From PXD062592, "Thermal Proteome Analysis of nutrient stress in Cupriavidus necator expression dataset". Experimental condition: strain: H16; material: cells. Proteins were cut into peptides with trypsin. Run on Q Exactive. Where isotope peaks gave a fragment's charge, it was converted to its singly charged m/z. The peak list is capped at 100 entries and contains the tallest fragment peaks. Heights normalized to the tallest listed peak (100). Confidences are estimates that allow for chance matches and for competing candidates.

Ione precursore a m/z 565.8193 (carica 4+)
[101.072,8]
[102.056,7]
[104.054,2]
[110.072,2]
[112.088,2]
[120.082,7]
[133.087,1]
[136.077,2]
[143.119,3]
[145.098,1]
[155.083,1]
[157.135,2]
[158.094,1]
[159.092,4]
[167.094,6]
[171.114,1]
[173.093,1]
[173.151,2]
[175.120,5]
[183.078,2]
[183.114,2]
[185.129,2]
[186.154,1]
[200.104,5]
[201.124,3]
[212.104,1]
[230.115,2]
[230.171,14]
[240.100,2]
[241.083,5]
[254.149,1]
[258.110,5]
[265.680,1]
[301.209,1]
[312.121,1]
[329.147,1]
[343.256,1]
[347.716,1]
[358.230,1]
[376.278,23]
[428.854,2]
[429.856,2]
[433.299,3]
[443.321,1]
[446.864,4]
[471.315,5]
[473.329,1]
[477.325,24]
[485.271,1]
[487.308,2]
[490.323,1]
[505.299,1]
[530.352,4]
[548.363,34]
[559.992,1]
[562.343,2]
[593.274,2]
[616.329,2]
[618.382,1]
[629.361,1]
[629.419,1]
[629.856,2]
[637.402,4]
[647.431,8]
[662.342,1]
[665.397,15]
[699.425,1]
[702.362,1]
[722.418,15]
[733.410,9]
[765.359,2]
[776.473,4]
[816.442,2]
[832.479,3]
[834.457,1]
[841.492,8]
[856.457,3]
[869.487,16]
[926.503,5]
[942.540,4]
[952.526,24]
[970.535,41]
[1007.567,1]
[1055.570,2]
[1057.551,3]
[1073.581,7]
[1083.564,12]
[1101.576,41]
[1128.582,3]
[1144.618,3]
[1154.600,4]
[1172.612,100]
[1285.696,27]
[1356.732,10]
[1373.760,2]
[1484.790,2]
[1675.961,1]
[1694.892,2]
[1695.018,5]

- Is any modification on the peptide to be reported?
  Yes, it carries a TMT 6/10/11-plex tag on the N-terminus, carbamidomethylation on H4 and a TMT 6/10/11-plex tag on K17.

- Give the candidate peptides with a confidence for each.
  [+229.1629]-AGLH[+57.0215]GFTMALAQEVATK[+229.1629] [0.90]

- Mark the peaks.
  376.278 y1 | 477.325 y2 | 548.363 y3 | 647.431 y4 | 776.473 y5 | 301.209 b1 | 358.230 b2 | 471.315 b3 | 665.397 b4 | 722.418 b5 | 869.487 b6 | 970.535 b7 | 1101.576 b8 | 1172.612 b9 | 1285.696 b10 | 1356.732 b11 | 1484.790 b12 | 530.352 y3-H2O | 265.680 y3-H2O²⁺ | 629.419 y4-H2O | 1373.760 y11-H2O | 952.526 b7-H2O | 1083.564 b8-H2O | 1154.600 b9-H2O | 1694.892 b14-H2O | 443.321 a3 | 637.402 a4 | 841.492 a6 | 942.540 a7 | 1073.581 a8 | 1144.618 a9 | 143.119 internal-GL-CO | 145.098 internal-AT-CO | 155.083 internal-AT-H2O | 157.135 internal-AL-CO | 171.114 internal-GL | 173.093 internal-AT | 185.129 internal-AL | 200.104 internal-AQ | 230.115 internal-QE-CO | 240.100 internal-QE-H2O | 258.110 internal-QE | 329.147 internal-AQE | 101.072 imm(Q) | 102.056 imm(E) | 104.054 imm(M) | 110.072 imm(H) | 120.082 imm(F) | 230.171 tag ion

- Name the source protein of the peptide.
  Acetoacetyl-CoA reductase (phaB, P14697), residues 158 to 174.